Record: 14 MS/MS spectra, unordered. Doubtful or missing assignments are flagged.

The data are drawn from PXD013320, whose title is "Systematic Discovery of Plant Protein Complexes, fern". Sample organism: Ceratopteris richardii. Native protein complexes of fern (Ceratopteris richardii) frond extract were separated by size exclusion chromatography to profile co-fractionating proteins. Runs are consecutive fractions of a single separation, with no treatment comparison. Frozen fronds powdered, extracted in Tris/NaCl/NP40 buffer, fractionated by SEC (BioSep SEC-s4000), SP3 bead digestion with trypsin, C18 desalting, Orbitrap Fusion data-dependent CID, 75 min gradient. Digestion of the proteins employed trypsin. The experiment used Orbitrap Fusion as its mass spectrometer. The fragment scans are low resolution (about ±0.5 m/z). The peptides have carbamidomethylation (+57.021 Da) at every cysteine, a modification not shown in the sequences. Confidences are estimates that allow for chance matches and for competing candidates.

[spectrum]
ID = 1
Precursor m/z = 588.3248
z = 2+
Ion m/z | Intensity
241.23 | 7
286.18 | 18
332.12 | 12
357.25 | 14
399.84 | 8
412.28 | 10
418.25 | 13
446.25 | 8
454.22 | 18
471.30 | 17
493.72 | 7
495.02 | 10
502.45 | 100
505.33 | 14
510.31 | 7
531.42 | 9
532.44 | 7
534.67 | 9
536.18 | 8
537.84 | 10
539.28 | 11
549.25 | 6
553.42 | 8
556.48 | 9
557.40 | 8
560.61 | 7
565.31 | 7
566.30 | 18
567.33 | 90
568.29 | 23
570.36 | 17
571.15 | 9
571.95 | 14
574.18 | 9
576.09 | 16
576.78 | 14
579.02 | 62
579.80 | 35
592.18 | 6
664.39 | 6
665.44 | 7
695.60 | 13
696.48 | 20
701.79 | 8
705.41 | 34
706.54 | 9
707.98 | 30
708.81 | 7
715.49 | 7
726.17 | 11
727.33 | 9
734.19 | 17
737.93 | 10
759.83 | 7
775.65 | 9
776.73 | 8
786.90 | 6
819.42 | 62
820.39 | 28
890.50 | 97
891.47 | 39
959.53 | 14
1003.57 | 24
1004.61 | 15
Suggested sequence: TAIANIPYGGAK
Est. probability: 99%
Chemical formula: C53H86N14O16
Measured neutral mass: 1174.635 Da
Marked peaks: 502.45 -> y10++, 890.50 -> y9, 567.33 -> b6-NH3, 819.42 -> y8, 579.02 -> p-H2O++, 891.47 -> y9 M+1, 705.41 -> y7, 820.39 -> y8 M+1, 1003.57 -> y10, 568.29 -> b6-NH3 M+1, 286.18 -> b3, 454.22 -> b5-NH3, 566.30 -> b6-H2O, 471.30 -> b5, 1004.61 -> y10 M+1, 357.25 -> b4, 332.12 -> y4, 537.84 -> y11++, 706.54 -> y7 M+1, 664.39 -> b7-NH3, 592.18 -> y6

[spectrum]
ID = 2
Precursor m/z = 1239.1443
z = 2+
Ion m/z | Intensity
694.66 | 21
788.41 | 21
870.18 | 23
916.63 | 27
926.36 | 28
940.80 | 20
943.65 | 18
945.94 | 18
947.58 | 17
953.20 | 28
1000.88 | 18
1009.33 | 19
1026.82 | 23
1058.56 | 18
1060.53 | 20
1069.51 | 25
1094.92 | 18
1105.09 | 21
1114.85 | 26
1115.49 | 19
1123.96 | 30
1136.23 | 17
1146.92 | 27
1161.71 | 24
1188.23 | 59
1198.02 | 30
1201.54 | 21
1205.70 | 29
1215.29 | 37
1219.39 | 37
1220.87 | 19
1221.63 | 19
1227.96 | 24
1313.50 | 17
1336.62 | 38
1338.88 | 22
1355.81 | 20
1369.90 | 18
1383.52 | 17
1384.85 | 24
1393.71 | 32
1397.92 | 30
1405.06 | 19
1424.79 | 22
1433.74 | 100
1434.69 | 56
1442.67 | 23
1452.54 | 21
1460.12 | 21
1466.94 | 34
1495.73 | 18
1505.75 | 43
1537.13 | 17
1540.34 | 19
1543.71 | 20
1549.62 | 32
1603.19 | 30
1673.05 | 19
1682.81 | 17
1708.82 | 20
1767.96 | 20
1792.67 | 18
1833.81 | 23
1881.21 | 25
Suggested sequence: VIGDVIDNFAPTAEM[Oxidation]LVQYPIR
Est. probability: 45%
Competing matches: MELLPTPSKSHYTFNLRDLSK (prob. 15%)
The evidence is split between these peptides.
Measured neutral mass: 2476.274 Da
Marked peaks for the first candidate: 1433.74 -> y12, 1434.69 -> y12 M+1, 1336.62 -> y11, 1442.67 -> b14, 1424.79 -> b14-H2O, 1313.50 -> b13

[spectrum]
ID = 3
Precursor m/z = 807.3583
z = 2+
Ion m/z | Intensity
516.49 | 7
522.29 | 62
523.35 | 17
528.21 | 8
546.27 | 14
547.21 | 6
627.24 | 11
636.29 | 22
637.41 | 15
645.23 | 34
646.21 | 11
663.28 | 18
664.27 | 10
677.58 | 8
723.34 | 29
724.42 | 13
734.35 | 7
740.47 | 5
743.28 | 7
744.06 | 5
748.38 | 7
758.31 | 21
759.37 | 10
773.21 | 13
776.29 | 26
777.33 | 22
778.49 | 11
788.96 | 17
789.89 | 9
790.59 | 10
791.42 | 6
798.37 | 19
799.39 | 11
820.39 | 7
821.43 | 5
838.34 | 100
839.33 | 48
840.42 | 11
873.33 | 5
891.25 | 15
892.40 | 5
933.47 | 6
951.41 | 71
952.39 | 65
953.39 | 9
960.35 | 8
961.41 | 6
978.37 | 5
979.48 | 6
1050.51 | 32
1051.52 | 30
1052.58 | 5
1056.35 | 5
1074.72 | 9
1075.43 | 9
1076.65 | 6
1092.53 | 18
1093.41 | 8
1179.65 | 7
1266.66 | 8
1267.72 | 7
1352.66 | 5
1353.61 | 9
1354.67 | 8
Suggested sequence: EMSSEVIDSNPYSR
Est. probability: 99%
Chemical formula: C66H104N18O27S
Measured neutral mass: 1612.702 Da
Marked peaks: 838.34 -> y7, 951.41 -> y8, 522.29 -> y4, 839.33 -> y7 M+1, 645.23 -> b6-H2O, 1050.51 -> y9, 723.34 -> y6, 776.29 -> b7, 636.29 -> y5, 758.31 -> b7-H2O, 798.37 -> p-H2O++, 1092.53 -> b10, 663.28 -> b6, 523.35 -> y4 M+1, 891.25 -> b8, 546.27 -> b5-H2O, 724.42 -> y6 M+1, 646.21 -> b6-H2O M+1, 759.37 -> b7-H2O M+1, 664.27 -> b6 M+1, 1353.61 -> y12, 1075.43 -> b10-NH3, 1266.66 -> y11, 1354.67 -> y12 M+1, 960.35 -> b9-H2O, 1093.41 -> b10 M+1, 1179.65 -> y10, 1267.72 -> y11 M+1, 748.38 -> a7, 820.39 -> y7-H2O, 547.21 -> b5-H2O M+1, 933.47 -> y8-H2O, 978.37 -> b9, 892.40 -> b8 M+1, 1352.66 -> b12, 873.33 -> b8-H2O

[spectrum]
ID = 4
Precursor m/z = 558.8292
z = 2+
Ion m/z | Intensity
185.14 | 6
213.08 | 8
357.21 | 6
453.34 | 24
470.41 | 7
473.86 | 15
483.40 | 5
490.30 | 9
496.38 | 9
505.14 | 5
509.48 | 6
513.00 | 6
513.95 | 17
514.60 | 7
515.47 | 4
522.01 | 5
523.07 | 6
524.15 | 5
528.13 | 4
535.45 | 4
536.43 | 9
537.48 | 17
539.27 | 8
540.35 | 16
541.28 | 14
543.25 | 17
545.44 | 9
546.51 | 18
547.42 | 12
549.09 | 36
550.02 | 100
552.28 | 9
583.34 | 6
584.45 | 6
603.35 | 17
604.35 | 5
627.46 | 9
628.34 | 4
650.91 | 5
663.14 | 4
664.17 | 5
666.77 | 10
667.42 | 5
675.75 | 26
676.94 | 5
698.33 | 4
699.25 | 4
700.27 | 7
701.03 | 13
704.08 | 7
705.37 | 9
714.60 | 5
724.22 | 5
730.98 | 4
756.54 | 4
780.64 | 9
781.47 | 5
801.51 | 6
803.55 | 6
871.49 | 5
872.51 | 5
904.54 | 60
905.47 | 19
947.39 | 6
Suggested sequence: LVTSLLEDVK
Est. probability: 99%
Chemical formula: C50H89N11O17
Measured neutral mass: 1115.644 Da
Marked peaks: 550.02 -> p-H2O++, 904.54 -> y8, 905.47 -> y8 M+1, 603.35 -> y5, 627.46 -> b6, 490.30 -> y4, 496.38 -> b5-H2O, 213.08 -> b2, 185.14 -> a2, 803.55 -> y7, 871.49 -> b8, 604.35 -> y5 M+1, 628.34 -> b6 M+1, 756.54 -> b7

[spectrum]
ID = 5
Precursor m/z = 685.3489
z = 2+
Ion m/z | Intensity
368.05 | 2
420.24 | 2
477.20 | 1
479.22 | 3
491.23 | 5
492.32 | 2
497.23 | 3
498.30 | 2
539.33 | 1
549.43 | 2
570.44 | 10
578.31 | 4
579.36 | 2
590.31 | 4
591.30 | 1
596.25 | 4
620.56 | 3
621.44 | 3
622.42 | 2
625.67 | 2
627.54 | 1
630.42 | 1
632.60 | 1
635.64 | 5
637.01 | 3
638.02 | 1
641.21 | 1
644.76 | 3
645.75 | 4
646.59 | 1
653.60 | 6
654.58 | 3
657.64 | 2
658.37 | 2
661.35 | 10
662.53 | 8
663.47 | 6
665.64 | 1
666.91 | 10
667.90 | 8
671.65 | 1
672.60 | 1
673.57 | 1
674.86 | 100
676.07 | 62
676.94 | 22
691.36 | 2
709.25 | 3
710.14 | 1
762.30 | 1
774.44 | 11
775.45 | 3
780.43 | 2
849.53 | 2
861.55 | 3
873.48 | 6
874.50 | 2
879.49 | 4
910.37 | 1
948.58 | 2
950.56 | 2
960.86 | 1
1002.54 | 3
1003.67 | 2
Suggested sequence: ETHEVIAVAMNR
Est. probability: 99%
Chemical formula: C57H96N18O19S
Measured neutral mass: 1368.683 Da
Marked peaks: 774.44 -> y7, 661.35 -> y6, 570.44 -> y10++, 873.48 -> y8, 491.23 -> y4, 590.31 -> y5, 578.31 -> b5-H2O, 879.49 -> b8, 596.25 -> b5, 1002.54 -> y9, 775.45 -> y7 M+1, 861.55 -> b8-H2O, 497.23 -> b4, 709.25 -> b6, 479.22 -> b4-H2O, 950.56 -> b9, 1003.67 -> y9 M+1, 579.36 -> b5-H2O M+1, 492.32 -> y4 M+1, 874.50 -> y8 M+1, 710.14 -> b6 M+1, 591.30 -> y5 M+1

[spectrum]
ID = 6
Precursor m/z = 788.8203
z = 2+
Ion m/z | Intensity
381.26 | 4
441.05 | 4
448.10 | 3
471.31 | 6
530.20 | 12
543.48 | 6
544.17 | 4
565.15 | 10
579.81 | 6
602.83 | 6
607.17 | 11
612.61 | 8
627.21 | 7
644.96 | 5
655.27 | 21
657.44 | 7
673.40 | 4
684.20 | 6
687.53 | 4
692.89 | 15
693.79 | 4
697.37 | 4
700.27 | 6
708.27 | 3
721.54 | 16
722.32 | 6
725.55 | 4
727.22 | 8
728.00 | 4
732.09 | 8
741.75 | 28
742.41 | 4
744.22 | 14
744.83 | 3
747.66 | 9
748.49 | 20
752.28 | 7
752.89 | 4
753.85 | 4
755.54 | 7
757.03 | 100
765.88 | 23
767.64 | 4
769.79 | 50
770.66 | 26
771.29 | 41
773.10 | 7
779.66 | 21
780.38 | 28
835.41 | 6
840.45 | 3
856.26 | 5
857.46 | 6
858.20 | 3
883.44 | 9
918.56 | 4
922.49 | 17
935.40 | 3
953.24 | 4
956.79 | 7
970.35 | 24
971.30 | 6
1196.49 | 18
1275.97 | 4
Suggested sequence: [Gln->pyro-Glu]-QGGEYHSNNPEM[Oxidation]SK
Est. probability: 90%
Chemical formula: C64H93N19O26S
Measured neutral mass: 1575.626 Da
Marked peaks: 970.35 -> b9, 779.66 -> p-H2O++, 655.27 -> b6, 1196.49 -> b11, 922.49 -> y8, 721.54 -> y6, 530.20 -> y9++, 607.17 -> y5, 627.21 -> a6, 835.41 -> y7, 971.30 -> b9 M+1, 856.26 -> b8, 381.26 -> y3, 742.41 -> b7

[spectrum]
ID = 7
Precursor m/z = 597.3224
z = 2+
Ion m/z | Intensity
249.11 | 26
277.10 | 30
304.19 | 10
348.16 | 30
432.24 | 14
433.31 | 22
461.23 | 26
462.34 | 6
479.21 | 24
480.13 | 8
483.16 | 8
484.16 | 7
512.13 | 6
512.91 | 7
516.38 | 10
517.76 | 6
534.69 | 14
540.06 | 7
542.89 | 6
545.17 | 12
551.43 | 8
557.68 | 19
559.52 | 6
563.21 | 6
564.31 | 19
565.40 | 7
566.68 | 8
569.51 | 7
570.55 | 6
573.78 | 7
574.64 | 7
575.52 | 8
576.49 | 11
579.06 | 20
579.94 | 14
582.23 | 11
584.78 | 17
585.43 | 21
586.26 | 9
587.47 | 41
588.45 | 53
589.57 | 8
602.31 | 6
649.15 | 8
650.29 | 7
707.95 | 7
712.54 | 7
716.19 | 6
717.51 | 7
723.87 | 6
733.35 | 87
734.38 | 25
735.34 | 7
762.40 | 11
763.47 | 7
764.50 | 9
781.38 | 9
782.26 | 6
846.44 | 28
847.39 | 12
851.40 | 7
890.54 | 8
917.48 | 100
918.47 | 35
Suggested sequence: YIAIMGLQER
Est. probability: 99%
Chemical formula: C53H88N14O15S
Measured neutral mass: 1192.630 Da
Marked peaks: 917.48 -> y8, 733.35 -> y6, 588.45 -> p-H2O++, 918.47 -> y8 M+1, 348.16 -> b3, 277.10 -> b2, 846.44 -> y7, 461.23 -> b4, 249.11 -> a2, 734.38 -> y6 M+1, 433.31 -> a4, 564.31 -> a5, 432.24 -> y3, 545.17 -> y4, 847.39 -> y7 M+1, 762.40 -> b7, 304.19 -> y2, 890.54 -> b8, 462.34 -> b4 M+1, 602.31 -> y5

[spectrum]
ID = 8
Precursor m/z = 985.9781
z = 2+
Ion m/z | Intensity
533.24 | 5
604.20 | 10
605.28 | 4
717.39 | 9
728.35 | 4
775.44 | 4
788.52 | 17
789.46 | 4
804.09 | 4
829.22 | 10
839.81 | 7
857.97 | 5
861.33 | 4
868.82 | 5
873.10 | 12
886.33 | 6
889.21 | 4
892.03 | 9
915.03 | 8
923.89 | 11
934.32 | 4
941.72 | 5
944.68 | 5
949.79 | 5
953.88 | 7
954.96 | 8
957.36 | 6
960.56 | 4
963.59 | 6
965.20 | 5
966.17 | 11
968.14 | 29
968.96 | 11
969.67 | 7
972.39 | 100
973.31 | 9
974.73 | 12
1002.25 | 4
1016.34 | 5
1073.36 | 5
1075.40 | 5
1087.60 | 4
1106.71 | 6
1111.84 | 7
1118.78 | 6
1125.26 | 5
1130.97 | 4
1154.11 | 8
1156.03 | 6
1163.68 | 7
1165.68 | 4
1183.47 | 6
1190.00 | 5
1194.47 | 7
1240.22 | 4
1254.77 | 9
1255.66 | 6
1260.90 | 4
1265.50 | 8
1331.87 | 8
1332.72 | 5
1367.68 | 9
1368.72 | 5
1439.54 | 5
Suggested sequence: FSEYIEDWIAIANNASK
Est. probability: 90%
Chemical formula: C90H131N21O29
Measured neutral mass: 1969.942 Da
Marked peaks: 788.52 -> y8, 604.20 -> y6, 1254.77 -> b10, 1367.68 -> b11, 717.39 -> y7, 1331.87 -> y12, 1255.66 -> b10 M+1, 1183.47 -> b9, 1368.72 -> b11 M+1, 1332.72 -> y12 M+1, 533.24 -> y5, 1165.68 -> b9-H2O, 605.28 -> y6 M+1, 789.46 -> y8 M+1, 1087.60 -> y10

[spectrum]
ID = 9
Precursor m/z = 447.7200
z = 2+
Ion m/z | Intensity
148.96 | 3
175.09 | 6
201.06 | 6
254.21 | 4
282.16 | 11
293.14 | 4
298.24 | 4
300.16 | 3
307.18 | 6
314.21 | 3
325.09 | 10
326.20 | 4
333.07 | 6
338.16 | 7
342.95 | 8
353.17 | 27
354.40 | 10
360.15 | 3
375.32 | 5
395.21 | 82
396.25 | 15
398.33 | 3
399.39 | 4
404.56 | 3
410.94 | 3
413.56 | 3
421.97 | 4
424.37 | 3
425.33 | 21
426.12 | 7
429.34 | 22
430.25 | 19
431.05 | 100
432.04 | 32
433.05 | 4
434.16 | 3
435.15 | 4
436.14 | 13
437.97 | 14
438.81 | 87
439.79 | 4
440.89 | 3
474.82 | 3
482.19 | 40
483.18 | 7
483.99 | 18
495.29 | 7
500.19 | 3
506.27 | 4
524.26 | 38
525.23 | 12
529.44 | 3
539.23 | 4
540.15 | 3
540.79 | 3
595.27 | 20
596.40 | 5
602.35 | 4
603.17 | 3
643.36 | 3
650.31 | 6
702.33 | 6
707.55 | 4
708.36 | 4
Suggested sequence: EGLAEGYR
Est. probability: 99%
Chemical formula: C38H59N11O14
Measured neutral mass: 893.425 Da
Marked peaks: 438.81 -> p-H2O++, 395.21 -> y3, 482.19 -> b5-H2O, 524.26 -> y4, 353.17 -> b4-H2O, 595.27 -> y5, 396.25 -> y3 M+1, 525.23 -> y4 M+1, 282.16 -> b3-H2O, 338.16 -> y2, 483.18 -> b5-H2O M+1, 175.09 -> y1, 702.33 -> b7-H2O, 596.40 -> y5 M+1, 539.23 -> b6-H2O, 708.36 -> y6, 506.27 -> y4-H2O, 500.19 -> b5, 300.16 -> b3

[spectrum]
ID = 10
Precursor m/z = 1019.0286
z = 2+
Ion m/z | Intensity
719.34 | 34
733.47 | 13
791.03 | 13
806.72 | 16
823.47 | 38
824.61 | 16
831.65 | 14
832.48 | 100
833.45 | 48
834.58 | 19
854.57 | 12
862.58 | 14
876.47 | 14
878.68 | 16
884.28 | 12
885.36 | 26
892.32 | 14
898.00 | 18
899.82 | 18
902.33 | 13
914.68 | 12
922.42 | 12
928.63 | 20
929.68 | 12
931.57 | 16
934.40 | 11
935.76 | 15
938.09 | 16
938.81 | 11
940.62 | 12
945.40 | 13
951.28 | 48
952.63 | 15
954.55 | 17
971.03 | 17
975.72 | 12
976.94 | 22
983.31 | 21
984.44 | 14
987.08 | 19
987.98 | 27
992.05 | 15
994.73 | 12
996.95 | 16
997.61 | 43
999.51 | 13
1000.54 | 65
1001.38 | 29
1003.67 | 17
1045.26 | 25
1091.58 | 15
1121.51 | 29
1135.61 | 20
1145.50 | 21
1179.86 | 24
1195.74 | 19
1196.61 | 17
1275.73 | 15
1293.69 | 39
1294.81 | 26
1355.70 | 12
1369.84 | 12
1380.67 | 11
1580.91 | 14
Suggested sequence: DDLISSLGTIAQSGTANFVK
Est. probability: 90%
Chemical formula: C88H145N23O32
Measured neutral mass: 2036.043 Da
Marked peaks: 951.28 -> y9, 997.61 -> b10-H2O, 1293.69 -> y13, 823.47 -> y8, 719.34 -> y7-NH3, 1294.81 -> y13 M+1, 1135.61 -> y11, 824.61 -> y8 M+1, 1580.91 -> y16, 902.33 -> b9, 791.03 -> y16++

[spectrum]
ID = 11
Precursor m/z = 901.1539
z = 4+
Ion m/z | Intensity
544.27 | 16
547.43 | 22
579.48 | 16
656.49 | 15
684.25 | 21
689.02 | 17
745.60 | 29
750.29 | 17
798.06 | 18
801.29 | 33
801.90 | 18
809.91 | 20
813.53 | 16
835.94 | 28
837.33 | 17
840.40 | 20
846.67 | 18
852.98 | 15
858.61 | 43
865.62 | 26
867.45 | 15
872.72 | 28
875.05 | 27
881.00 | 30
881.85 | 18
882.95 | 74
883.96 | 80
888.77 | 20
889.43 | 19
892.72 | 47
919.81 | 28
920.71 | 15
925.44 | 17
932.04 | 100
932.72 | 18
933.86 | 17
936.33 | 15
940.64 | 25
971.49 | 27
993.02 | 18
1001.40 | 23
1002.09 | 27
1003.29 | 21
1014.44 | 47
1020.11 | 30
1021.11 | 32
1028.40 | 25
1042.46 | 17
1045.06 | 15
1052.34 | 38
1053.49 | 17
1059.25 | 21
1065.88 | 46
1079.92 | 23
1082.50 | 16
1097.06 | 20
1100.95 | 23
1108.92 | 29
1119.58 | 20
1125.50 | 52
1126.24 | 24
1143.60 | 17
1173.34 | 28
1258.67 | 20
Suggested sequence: DISEVEHPEGNQHELSADDLQTETNEHSLGDR
Est. probability: 99%
Chemical formula: C146H225N45O62
Measured neutral mass: 3600.586 Da
Marked peaks: 1125.50 -> y30+++, 892.72 -> b24+++ or b16-H2O++, 1065.88 -> y19++, 1052.34 -> b19++, 801.29 -> b14++, 1020.11 -> y27+++, 865.62 -> y15++, 1028.40 -> y9, 547.43 -> y5 or b10++, 684.25 -> y6, 1258.67 -> y11, 889.43 -> b8-H2O, 544.27 -> b5, 813.53 -> y7, 579.48 -> y10++

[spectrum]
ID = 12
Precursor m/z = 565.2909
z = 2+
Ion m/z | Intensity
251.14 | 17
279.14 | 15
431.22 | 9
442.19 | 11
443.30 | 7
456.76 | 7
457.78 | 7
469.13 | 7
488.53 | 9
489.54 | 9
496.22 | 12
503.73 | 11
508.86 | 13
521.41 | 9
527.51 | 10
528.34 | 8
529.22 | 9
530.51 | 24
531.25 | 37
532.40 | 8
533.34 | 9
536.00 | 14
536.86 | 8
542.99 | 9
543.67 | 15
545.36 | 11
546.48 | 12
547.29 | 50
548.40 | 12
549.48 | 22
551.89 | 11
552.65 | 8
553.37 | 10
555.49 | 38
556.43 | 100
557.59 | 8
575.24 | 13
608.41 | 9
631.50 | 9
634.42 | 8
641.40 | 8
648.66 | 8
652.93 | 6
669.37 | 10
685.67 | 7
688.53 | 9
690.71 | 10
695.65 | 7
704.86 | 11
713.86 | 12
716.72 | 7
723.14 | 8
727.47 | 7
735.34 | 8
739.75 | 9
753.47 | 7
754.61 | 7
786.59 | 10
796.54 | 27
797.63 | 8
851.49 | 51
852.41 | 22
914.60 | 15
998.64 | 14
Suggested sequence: MFYLIEWK
Est. probability: 98%
Chemical formula: C57H80N10O12S
Measured neutral mass: 1128.567 Da
Marked peaks: 556.43 -> p-H2O++, 851.49 -> y6, 555.49 -> b4, 852.41 -> y6 M+1, 251.14 -> a2, 279.14 -> b2, 998.64 -> y7, 575.24 -> y4, 442.19 -> b3, 688.53 -> y5

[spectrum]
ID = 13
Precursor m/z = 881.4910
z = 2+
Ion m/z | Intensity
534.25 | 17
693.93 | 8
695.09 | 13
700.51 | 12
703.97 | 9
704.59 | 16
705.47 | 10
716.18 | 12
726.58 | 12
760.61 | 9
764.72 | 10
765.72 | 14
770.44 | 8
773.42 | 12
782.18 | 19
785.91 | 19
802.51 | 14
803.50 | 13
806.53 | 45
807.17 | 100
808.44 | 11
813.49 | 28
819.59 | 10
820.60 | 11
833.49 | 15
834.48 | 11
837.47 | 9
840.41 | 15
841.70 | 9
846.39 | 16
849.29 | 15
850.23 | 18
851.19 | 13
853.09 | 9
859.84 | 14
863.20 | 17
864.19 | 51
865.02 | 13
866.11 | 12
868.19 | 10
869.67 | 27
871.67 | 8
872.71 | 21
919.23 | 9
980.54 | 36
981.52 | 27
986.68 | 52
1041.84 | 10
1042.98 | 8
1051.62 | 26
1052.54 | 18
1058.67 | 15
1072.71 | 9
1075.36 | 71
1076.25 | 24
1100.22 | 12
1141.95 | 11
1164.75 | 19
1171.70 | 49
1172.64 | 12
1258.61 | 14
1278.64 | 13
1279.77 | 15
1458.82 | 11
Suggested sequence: VLSLANLAFEGTQISAK
Est. probability: 90%
Chemical formula: C79H132N20O25
Measured neutral mass: 1760.967 Da
Marked peaks: 980.54 -> y9, 981.52 -> y9 M+1, 1051.62 -> y10, 872.71 -> p-H2O++, 1164.75 -> y11, 1052.54 -> y10 M+1, 704.59 -> y7, 1058.67 -> b10, 833.49 -> y8, 1278.64 -> y12, 705.47 -> y7 M+1

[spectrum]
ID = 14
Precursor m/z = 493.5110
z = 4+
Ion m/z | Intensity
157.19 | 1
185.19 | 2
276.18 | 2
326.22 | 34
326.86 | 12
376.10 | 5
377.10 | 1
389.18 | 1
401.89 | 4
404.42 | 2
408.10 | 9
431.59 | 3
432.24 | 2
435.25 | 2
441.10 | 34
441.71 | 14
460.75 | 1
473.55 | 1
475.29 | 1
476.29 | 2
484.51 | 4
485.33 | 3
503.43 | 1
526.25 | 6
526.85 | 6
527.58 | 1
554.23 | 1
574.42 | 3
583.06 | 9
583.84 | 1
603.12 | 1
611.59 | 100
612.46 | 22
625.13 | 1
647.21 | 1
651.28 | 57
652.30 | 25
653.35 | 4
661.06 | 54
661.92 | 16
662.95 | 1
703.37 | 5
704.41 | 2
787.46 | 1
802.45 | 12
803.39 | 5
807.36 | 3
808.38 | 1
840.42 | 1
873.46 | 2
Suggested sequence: KPAHLFLDEIGVPYDEK
Est. probability: 99%
Chemical formula: C92H139N21O27
Measured neutral mass: 1970.015 Da
Marked peaks: 611.59 -> b11++, 651.28 -> y5, 661.06 -> b12++, 441.10 -> b12+++, 326.22 -> y5++, 652.30 -> y5 M+1, 408.10 -> b11+++, 583.06 -> b10++ or y10++, 526.25 -> b9++